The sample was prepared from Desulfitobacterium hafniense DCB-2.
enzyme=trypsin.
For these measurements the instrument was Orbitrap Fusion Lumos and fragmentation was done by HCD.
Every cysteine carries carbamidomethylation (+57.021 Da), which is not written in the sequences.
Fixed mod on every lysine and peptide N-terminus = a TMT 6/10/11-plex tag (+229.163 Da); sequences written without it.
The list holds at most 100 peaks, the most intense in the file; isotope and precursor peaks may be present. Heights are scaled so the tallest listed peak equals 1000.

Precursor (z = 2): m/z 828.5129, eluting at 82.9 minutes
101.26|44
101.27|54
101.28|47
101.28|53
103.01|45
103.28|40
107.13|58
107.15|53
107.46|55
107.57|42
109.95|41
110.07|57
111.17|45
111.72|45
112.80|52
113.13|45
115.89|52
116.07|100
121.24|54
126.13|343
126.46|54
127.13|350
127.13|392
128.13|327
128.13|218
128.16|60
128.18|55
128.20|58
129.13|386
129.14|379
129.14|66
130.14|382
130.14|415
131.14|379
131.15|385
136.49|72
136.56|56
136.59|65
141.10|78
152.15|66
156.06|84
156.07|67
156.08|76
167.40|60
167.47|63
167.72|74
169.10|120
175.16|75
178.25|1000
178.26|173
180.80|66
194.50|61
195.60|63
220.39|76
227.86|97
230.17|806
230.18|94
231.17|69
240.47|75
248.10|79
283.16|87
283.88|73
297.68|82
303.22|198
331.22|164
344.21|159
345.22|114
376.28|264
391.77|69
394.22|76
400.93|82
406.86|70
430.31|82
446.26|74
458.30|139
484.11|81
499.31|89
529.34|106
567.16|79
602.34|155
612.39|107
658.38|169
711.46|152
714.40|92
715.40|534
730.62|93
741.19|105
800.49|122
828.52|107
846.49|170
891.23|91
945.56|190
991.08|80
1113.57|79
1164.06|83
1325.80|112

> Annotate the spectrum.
[(230.17, "whole tag"), (130.14, "reporter"), (127.13, "reporter"), (129.13, "reporter"), (131.15, "reporter"), (130.14, "reporter"), (129.14, "reporter"), (131.14, "reporter"), (127.13, "reporter"), (126.13, "reporter"), (128.13, "reporter"), (376.28, "y1"), (128.13, "reporter"), (303.22, "a1"), (945.56, "y6"), (846.49, "y5"), (331.22, "b1"), (711.46, "b5"), (1325.80, "y10"), (612.39, "b4"), (828.52, "prec++"), (499.31, "b3"), (231.17, "whole tag isotope"), (129.14, "reporter")]

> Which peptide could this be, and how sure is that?
TPALVVNEQVK
Est. probability: 98%

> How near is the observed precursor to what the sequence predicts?
Error +5.4 ppm vs. calculated m/z 828.5085.

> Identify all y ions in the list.
y1, y5, y6 and y10.

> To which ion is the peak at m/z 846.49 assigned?
m/z 846.49 represents y5, namely the last 5 residues (NEQVK), charge 1+.